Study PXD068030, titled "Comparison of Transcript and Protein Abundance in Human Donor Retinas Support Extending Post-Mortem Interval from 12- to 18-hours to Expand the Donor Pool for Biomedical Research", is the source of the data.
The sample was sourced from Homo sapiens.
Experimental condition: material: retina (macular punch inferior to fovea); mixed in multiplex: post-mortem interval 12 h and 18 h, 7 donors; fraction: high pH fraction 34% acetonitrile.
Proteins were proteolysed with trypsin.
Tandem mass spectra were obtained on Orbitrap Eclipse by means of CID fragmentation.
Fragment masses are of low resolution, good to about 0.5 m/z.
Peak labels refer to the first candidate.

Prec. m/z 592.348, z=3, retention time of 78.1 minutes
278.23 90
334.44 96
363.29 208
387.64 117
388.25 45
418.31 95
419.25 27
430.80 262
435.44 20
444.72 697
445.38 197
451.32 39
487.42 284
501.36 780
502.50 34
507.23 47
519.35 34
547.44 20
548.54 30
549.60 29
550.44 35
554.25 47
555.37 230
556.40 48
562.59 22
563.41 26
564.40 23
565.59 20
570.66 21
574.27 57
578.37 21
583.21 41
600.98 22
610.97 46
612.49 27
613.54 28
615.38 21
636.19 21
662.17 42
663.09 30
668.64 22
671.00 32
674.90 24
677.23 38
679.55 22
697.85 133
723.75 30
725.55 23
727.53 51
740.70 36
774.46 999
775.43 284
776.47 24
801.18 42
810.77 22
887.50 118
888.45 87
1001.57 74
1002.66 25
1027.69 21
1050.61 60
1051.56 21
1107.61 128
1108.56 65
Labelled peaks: y4 563.41 | y6 774.46 | y6²⁺ 387.64 | y7 887.50 | y8 1050.61 | y9 1107.61 | y10²⁺ 610.97 | y11²⁺ 679.55 | b1 418.31 | b2 555.37 | b2²⁺ 278.23 | b4 725.55 | b4²⁺ 363.29 | b6 1001.57 | b6²⁺ 501.36 | b10²⁺ 727.53 | y7²⁺ or b5²⁺ 444.72 | b1 M+1 419.25 | b2 M+1 556.40 | y6 M+1 775.43 | b6 M+1 1002.66 | y8 M+1 1051.56 | y9 M+1 1108.56
Ranking:
1. [TMTpro]-LHLGYLPNQLFR (99%)
Matched intensity: 67%
Taxon: Homo sapiens
Termini: one end was not made by the enzyme
Order not shown by the fragments: P7-N8, Q9-L10, F11-R12